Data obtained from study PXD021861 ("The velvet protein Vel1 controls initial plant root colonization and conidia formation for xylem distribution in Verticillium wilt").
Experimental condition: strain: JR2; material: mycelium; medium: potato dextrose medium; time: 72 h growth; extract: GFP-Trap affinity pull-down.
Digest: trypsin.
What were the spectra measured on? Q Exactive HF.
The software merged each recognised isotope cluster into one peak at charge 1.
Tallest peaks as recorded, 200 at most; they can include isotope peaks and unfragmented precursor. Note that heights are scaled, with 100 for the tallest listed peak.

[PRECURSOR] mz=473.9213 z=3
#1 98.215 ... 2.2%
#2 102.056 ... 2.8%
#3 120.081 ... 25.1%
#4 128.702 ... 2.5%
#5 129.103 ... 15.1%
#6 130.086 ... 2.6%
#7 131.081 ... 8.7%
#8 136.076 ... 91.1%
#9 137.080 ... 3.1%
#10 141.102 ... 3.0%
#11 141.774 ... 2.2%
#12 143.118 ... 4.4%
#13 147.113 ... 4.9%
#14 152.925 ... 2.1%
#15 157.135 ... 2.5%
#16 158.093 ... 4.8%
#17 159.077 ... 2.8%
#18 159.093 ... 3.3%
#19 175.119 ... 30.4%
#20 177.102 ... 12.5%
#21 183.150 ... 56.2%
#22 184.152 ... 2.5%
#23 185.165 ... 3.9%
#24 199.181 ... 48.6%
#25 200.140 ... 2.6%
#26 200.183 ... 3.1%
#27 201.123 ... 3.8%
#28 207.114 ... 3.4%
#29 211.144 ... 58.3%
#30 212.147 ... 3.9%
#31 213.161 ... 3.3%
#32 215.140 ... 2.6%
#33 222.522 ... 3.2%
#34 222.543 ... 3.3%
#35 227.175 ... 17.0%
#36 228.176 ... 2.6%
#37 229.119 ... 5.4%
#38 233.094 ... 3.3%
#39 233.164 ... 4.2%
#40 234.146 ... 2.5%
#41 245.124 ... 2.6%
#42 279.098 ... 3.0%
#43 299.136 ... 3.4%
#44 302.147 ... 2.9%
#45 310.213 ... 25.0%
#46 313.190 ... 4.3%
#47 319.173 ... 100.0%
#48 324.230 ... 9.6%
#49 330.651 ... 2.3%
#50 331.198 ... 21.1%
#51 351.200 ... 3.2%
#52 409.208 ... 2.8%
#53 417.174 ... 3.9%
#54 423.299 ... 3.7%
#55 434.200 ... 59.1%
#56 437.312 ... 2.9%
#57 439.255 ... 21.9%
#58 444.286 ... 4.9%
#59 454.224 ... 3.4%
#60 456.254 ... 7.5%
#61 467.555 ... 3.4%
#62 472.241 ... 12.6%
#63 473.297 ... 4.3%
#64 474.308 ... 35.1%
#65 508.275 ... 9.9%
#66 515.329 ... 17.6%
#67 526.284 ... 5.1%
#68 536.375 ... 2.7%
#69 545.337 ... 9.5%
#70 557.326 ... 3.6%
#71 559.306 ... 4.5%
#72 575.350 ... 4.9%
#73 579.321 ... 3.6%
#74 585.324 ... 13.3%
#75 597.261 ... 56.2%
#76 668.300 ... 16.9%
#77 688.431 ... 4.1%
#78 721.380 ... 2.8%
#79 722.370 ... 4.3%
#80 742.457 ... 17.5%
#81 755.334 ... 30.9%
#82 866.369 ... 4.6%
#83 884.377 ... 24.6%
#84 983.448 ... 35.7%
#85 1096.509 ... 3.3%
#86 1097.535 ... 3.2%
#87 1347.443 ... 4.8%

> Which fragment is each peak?
Imm-E	102.056
SA-CO internal	131.081
Imm-Y	136.076
Imm-Y isotope	137.080
y1-NH3	158.093
SA internal	159.077
y1	175.119
LP-CO internal	183.150
LP-CO internal isotope	184.152
LV-CO internal	185.165
a2	199.181
a2 isotope	200.183
VE-CO internal	201.123
LP internal	211.144
LP internal isotope	212.147
LV internal	213.161
b2	227.175
b2 isotope	228.176
VE internal	229.119
y2-NH3	245.124
YD internal	279.098
y5²⁺	299.136
y3-NH3	302.147
PLV internal	310.213
y3	319.173
b3	324.230
y4-NH3	417.174
LPLV internal	423.299
y4	434.200
b4	437.312
PLVE internal	439.255
y5	597.261
y6	668.300
y7	755.334
y8-H2O	866.369
y8	884.377
y9	983.448

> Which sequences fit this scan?
ILPLVESAYDGSR (99%)

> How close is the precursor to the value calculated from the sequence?
Theoretical m/z = 473.9208, thus error = +1.1 ppm.

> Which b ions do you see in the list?
b2, b3 and b4.

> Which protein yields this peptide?
Importin N-terminal domain-containing protein (VDGE_05382, A0A444RU04), residues 713 to 725 (not unique: other genes encoding it, 1).